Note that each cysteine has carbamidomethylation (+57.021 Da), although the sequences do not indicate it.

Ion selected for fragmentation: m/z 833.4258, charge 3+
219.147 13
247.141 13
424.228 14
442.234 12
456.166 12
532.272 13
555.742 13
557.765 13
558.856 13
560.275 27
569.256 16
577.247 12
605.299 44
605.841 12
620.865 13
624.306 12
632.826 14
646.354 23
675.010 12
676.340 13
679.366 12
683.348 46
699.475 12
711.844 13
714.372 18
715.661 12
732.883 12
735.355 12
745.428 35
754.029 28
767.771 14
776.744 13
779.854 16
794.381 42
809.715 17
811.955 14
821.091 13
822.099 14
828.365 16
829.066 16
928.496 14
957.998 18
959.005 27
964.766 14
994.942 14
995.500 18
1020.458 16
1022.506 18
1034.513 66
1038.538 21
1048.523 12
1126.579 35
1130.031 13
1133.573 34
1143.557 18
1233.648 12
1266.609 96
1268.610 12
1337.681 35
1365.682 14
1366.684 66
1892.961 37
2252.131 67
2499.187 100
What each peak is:
646.35 → y5
745.43 → y6 +V
1034.51 → y9 +SDS
1133.57 → y10 +V
2252.13 → y20
1126.58 → y20++
247.14 → b2 +FV
1266.61 → b11
1365.68 → b12 +V
683.35 → b12++
732.88 → b13++ +V
560.28 → b10-H2O++
219.15 → a2
1337.68 → a12
Best hit: FVAYYHVGSLEVVSDSVWVDVK, 0.90
Modified residues: none
Calculated mass: 2497.2529 Da
Precursor mass error: +1.1 ppm
Backbone bonds with an ion: 6 of 21
Precursor neutral mass: 2497.256 Da
Order not fixed by the main ion series: F1-V2, A3-E11, S14-S16, W18-K22

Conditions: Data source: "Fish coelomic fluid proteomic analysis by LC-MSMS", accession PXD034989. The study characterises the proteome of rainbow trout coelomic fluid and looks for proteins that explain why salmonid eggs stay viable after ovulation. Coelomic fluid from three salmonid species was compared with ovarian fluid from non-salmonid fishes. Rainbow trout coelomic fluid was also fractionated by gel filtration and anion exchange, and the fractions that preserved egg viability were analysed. Digestion of the proteins employed trypsin. MS/MS acquired on timsTOF Pro.